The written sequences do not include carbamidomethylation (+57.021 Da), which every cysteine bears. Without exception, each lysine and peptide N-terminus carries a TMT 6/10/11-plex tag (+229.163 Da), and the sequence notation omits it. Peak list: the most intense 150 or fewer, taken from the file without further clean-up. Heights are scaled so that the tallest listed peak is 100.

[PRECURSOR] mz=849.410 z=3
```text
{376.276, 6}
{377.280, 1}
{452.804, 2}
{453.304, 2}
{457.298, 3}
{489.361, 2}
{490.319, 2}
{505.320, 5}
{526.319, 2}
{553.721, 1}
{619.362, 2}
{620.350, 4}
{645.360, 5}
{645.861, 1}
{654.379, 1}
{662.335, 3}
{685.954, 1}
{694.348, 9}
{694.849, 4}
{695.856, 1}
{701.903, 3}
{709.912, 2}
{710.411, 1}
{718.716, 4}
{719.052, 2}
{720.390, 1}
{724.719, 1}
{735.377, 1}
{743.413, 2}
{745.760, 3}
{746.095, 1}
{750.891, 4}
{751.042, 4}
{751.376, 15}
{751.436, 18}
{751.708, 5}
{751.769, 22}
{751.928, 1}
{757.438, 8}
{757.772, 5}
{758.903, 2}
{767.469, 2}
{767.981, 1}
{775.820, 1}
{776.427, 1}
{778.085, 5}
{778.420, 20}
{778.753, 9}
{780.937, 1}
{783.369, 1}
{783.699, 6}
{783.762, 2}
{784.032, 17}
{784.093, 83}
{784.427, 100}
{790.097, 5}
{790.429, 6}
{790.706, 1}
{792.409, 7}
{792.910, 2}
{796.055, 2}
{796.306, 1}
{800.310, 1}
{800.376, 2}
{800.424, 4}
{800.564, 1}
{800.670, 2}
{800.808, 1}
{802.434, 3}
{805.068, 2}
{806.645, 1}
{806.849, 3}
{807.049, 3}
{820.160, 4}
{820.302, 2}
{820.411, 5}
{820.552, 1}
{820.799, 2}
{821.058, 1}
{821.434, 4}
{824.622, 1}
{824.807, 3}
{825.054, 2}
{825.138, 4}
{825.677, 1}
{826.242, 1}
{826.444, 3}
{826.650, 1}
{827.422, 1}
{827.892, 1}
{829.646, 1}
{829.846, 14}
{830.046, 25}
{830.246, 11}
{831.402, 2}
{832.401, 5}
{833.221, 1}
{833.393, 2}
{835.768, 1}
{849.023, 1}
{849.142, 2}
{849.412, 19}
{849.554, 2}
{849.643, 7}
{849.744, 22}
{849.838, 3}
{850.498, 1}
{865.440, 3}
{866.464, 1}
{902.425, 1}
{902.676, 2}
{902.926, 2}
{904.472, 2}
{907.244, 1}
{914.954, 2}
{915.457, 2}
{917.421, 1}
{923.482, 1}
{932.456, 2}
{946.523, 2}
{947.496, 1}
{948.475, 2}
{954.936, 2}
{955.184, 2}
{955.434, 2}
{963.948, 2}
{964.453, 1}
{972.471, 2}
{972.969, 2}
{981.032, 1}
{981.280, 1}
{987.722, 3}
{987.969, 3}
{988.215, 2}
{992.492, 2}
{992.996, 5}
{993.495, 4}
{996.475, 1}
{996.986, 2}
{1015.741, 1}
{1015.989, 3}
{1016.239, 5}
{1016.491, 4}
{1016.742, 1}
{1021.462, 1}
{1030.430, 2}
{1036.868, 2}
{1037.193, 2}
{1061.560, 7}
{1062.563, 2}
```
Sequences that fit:
* NIS(+79.97)QIT(+79.97)IKT(+79.97)NDDEK (prob. 0.98)
Chemical formula: C91[13C]12H178N22[15N]3O42P3; Theoretical neutral mass: 2545.2088 Da; Matched intensity: 21%; Bonds covered: 9 of 13; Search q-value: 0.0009; Species: Plasmodium falciparum
Identified fragments:
849.744 p(3+) isotope
849.412 p(3+)
694.348 y7(2+)
792.409 y9-H3PO4(2+)
1061.560 b7-H3PO4
376.276 y1
645.360 y7-H3PO4(2+)
505.320 y2
620.350 y3
750.891 y8(2+)
800.424 b9-H3PO4(2+)
694.849 y7(2+) isotope
865.440 b5
457.298 b2
701.903 y8-H3PO4(2+)
526.319 b3-H3PO4
963.948 b11(2+)
914.954 b11-H3PO4(2+)
792.910 y9-H3PO4(2+) isotope
972.471 b12-H3PO4(2+)
955.434 b11-H2O(2+) isotope
709.912 b8-H3PO4(2+)
954.936 b11-H2O(2+)
972.969 b12-H3PO4(2+) isotope
915.457 b11-H3PO4(2+) isotope
1030.430 y6
1062.563 b7-H3PO4 isotope
831.402 y5-H2O
948.475 b6-H3PO4
758.903 b8(2+)
932.456 y6-H3PO4
767.469 b5-H3PO4
645.861 y7-H3PO4(2+) isotope
735.377 y4
1021.462 b12(2+)
710.411 b8-H3PO4(2+) isotope
964.453 b11(2+) isotope
377.280 y1 isotope
996.475 y12-H3PO4(2+)
654.379 b4-H3PO4

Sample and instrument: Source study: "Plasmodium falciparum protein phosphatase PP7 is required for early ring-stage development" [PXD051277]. Sample source (organism): Plasmodium falciparum 3D7. Experimental condition: strain: 3D7 DiCre PP7-HA:loxP; material: schizonts (saponin-lysed parasite pellet); medium: RPMI 1640 with Albumax II in human erythrocytes; extract: SMOAC phosphopeptide enrichment, basic reversed-phase fractionation; tmt channels: vehicle (DMSO) vs rapamycin-induced PP7 disruption, 5 each; fraction: fraction 4. Digestion: trypsin. Mass spectrometer: Orbitrap Eclipse. Fragmentation method: CID.